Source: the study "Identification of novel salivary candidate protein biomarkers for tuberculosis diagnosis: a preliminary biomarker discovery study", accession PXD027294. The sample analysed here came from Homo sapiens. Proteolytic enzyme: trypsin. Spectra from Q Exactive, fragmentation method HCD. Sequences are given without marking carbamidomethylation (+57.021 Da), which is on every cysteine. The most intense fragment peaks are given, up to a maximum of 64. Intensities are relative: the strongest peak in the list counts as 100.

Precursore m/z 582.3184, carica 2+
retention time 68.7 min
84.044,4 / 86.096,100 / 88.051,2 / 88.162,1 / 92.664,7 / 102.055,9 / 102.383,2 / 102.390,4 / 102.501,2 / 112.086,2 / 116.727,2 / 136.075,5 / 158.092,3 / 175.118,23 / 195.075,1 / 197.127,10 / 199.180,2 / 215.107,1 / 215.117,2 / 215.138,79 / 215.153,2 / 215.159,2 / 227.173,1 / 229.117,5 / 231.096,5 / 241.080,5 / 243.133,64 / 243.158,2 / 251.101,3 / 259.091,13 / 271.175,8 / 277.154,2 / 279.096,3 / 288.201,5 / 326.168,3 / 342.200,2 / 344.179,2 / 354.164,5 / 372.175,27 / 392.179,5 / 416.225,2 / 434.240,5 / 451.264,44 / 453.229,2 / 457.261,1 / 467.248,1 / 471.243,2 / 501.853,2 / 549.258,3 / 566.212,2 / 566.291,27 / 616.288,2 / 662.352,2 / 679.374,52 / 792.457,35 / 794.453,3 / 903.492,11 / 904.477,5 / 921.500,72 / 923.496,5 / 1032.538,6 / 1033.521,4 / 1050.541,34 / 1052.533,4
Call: IEEILDYLR
Confidence: very high
Modifications: none
Monoisotopic mass: 1162.6234 Da
Explained intensity: 91%
Backbone bonds with an ion: 8 of 8
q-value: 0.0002
Source protein: Carbonic anhydrase 6 (CA6, P23280)
Protein's organism: Homo sapiens
Observed mass: 1162.622 Da
Order not fixed by the main ion series: none
Interpreted peaks:
84.044  imm. E-H2O
86.096  imm. L/I
102.055  imm. E
112.086  imm. R-NH3
136.075  imm. Y
158.092  y1-NH3
175.118  y1
199.180  IL-CO internal
215.138  a2
227.173  IL internal
229.117  LD internal
231.096  EE-CO internal
241.080  EE-H2O internal
243.133  b2
251.101  DY-CO internal
259.091  EE internal
271.175  y2-NH3
277.154  YL internal
279.096  DY internal
288.201  y2
342.200  ILD internal
344.179  a3
354.164  b3-H2O
372.175  b3
392.179  LDY internal
434.240  y3-NH3
451.264  y3
467.248  b4-H2O
471.243  EILD internal
549.258  y4-NH3
566.291  y4
662.352  y5-NH3
679.374  y5
792.457  y6
903.492  y7-H2O
904.477  y7-NH3
921.500  y7
1032.538  y8-H2O
1033.521  y8-NH3
1050.541  y8